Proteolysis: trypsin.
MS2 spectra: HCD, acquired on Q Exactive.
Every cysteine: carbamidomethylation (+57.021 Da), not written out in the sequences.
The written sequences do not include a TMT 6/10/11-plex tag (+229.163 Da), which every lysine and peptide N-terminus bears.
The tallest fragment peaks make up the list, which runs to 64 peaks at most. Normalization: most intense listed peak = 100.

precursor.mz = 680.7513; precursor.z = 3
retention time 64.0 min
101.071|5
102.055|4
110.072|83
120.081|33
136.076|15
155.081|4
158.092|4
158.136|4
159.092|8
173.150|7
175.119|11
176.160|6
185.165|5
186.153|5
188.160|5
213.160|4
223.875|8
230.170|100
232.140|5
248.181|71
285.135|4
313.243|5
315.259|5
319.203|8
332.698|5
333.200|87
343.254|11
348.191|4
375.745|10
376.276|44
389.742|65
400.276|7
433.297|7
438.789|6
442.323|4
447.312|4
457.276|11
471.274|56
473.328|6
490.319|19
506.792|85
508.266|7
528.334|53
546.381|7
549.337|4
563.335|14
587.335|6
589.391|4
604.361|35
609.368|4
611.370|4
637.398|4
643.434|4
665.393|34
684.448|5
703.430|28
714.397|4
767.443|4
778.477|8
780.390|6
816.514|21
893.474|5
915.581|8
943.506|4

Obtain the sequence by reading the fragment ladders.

The precursor's neutral mass is 2039.232 Da, given m/z 680.7513 and charge 3+.

y series from the C-terminal end, starting value H2O + H+ (19.018):
y1 376.276: +357.258 = K(+229.16)
y2 490.319: +114.043 = N
y3 604.361: +114.042 = N
y4 703.430: +99.069 = V
y5 816.514: +113.084 = L/I
y6 915.581: +99.067 = V
MH+ minus the last y ion: 1124.66 = a gap of unknown composition

From the N-terminus, the b series, with one proton (1.007) as its origin:
b2 400.276: +399.269 = perhaps A + V, or G + L/I, after taking off the terminal +229.16 (order unknown)
b3 528.334: +128.058 = Q
b4 665.393: +137.059 = H
b5 778.477: +113.084 = L/I

From b 778.477, y 915.581 and the neutral mass: 347.19 = a gap of unknown composition

These steps get as far as (399.269 Da)QHL(347.19 Da)VLVNNK, leaving the gaps open. Each L may be isoleucine.

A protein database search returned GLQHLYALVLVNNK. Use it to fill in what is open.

The gap of 399.269 is [TMT6plex]-GL, calculated 399.268.
The gap of 347.19 is YAL, calculated 347.185.
Calculated mass 2039.230 Da; observed 2039.232 Da.

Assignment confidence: near certain
What each peak is: tag ion at 230.170 | b4²⁺ at 333.200 | b7²⁺ at 506.792 | Imm-H at 110.072 | b5²⁺ at 389.742 | b6²⁺ at 471.274 | b3 at 528.334 | y1 at 376.276 | y3 at 604.361 | b4 at 665.393 | y4 at 703.430 | y5 at 816.514 | y2 at 490.319 | Imm-Y at 136.076 | b8²⁺ at 563.335 | y6 at 915.581 | b5 at 778.477 | b2 at 400.276 | y3-NH3 at 587.335 | internal LV-CO at 185.165 | Imm-Q at 101.071 | a4 at 637.398 | internal LV at 213.160 | internal LYA at 348.191